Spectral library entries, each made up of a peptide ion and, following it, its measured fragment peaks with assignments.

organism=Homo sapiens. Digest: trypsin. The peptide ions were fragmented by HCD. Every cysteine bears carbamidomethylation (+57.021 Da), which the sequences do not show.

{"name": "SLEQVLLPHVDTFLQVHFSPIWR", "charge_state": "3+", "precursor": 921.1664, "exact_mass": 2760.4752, "mz": [201.124, 215.139, 228.134, 235.120, 240.098, 242.151, 243.134, 254.150, 258.109, 268.166, 271.140, 297.192, 300.170, 311.172, 312.154, 313.188, 325.187, 330.165, 339.166, 339.203, 347.192, 356.230, 357.177, 371.194, 384.222, 396.263, 424.257, 440.213, 449.213, 458.223, 470.263, 471.750, 481.278, 512.278, 529.300, 539.280, 540.267, 551.294, 557.293, 569.307, 570.320, 571.336, 580.346, 583.351, 625.357, 637.366, 652.368, 654.392, 658.367, 660.350, 664.376, 670.380, 682.387, 697.324, 708.429, 718.422, 736.438, 783.459, 805.436, 810.413, 823.430, 872.956, 911.464, 912.482, 938.470, 941.491, 942.495, 981.001, 990.018, 1005.469, 1037.545, 1041.568, 1046.561, 1103.099, 1152.640, 1159.675, 1169.626, 1174.604, 1192.594, 1193.600, 1200.581, 1206.635, 1208.659, 1282.705, 1283.711, 1285.634, 1321.662, 1324.647, 1341.630, 1342.651, 1343.652, 1379.706, 1417.813, 1429.703, 1430.749, 1530.828, 1542.773, 1645.853, 1744.924, 1819.985], "int": [19, 3, 9, 17, 8, 6, 6, 3, 13, 9, 5, 7, 10, 8, 3, 5, 20, 10, 3, 3, 3, 5, 7, 5, 6, 15, 19, 3, 10, 16, 7, 13, 6, 3, 6, 10, 3, 3, 23, 9, 6, 12, 8, 5, 6, 9, 8, 6, 24, 7, 8, 17, 14, 4, 3, 5, 17, 3, 30, 7, 3, 11, 5, 5, 10, 19, 43, 6, 100, 3, 11, 15, 18, 18, 9, 5, 15, 5, 3, 8, 5, 5, 3, 8, 8, 5, 7, 3, 6, 3, 5, 6, 7, 22, 5, 9, 3, 15, 10, 6], "ann": ["b2", "internal LE-CO", "internal QV", "internal PH", "internal EQ-H2O", "internal LQ", "internal LE", "", "internal EQ", "", "", "", "internal IW", "", "b3-H2O", "", "", "b3", "internal EQV-H2O", "", "", "", "internal EQV", "internal LEQ", "", "", "", "b4-H2O", "internal PHVD", "b4", "internal LEQV", "y7²⁺", "", "y8-H2O²⁺", "a5", "b5-H2O", "b5-NH3", "", "b5", "", "", "y4", "", "", "", "", "b6-H2O", "", "y5", "", "", "b6", "", "", "", "", "", "b7", "y6", "", "y13²⁺", "y14²⁺", "", "", "", "y15²⁺", "y7", "y16-H2O²⁺", "y16²⁺", "", "y17-H2O²⁺", "y8", "y17²⁺", "y18²⁺", "y19²⁺", "", "y9", "", "", "", "", "", "", "y10", "y10 M+1", "", "", "", "", "", "", "", "", "", "", "y12", "", "y13", "y14", "b16"]}
How sure: 0.99

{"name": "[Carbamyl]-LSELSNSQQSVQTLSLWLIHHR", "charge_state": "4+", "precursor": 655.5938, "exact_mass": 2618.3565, "mz": [120.080, 129.066, 129.102, 133.085, 136.075, 157.061, 157.097, 159.091, 159.112, 171.076, 173.128, 175.118, 183.112, 187.107, 187.143, 189.086, 197.128, 198.087, 199.071, 201.123, 202.081, 212.102, 215.138, 216.097, 217.081, 225.122, 226.118, 228.133, 230.112, 240.096, 244.128, 271.103, 284.159, 289.113, 297.156, 312.151, 312.181, 315.165, 327.128, 327.165, 330.167, 355.160, 357.176, 373.170, 398.202, 399.197, 400.142, 402.197, 416.214, 417.194, 426.196, 431.244, 443.254, 449.235, 486.256, 487.786, 495.214, 511.285, 513.228, 527.227, 531.306, 545.223, 562.319, 587.844, 626.306, 638.368, 675.402, 684.880, 693.391, 693.886, 702.396, 751.929, 752.433, 786.454, 786.946, 795.446, 841.963, 842.469, 850.469, 850.965, 859.478, 861.481, 906.485, 914.503, 914.993, 923.504, 958.511, 967.020, 967.521, 974.567, 1015.523, 1024.044, 1059.056, 1061.596, 1067.556, 1124.101, 1174.680, 1275.729, 1403.787, 1590.880], "int": [10, 5, 100, 5, 5, 5, 63, 13, 9, 6, 13, 33, 15, 6, 9, 19, 5, 9, 18, 23, 22, 8, 12, 16, 50, 5, 29, 7, 7, 6, 19, 7, 7, 10, 8, 7, 42, 11, 6, 5, 21, 46, 6, 33, 9, 5, 7, 5, 7, 6, 5, 10, 6, 87, 12, 7, 5, 5, 10, 5, 15, 6, 53, 9, 6, 21, 47, 8, 22, 34, 37, 20, 20, 5, 6, 56, 7, 9, 13, 33, 34, 66, 7, 8, 17, 10, 9, 15, 20, 22, 6, 9, 9, 66, 16, 5, 20, 22, 17, 5], "ann": ["", "", "a1", "", "", "", "b1", "immonium W", "internal SV-CO", "", "internal LS-CO", "y1", "internal LS-H2O", "internal SV", "internal TL-CO", "internal SE-CO", "internal TL-H2O", "internal SQ-H2O", "internal SE-H2O", "internal LS", "internal SN", "internal QT-H2O", "internal TL", "internal SQ", "internal SE", "y3²⁺", "b2-H2O", "internal VQ", "internal QT", "", "b2", "internal SNS-H2O", "", "internal SNS", "internal LSN-H2O", "", "", "internal LSN", "", "", "internal SEL", "b3-H2O", "", "b3", "", "", "", "internal LSNS", "internal SVQT", "internal SELS", "", "y6²⁺", "", "y3", "b4", "y7²⁺", "", "", "", "", "y8²⁺", "", "y4", "y9²⁺", "", "y10²⁺", "y5", "", "y11-H2O²⁺", "y11-NH3²⁺", "y11²⁺", "y12²⁺", "y12²⁺ M+1", "", "", "y13²⁺", "", "", "y14-H2O²⁺", "y14-NH3²⁺", "y14²⁺", "y6", "", "y15-H2O²⁺", "y15-NH3²⁺", "y15²⁺", "y16-NH3²⁺", "y16²⁺", "y16²⁺ M+1", "y7", "y17-NH3²⁺", "y17²⁺", "", "y8", "y18²⁺", "y19²⁺", "y9", "y10", "y11", ""]}
How sure: 0.99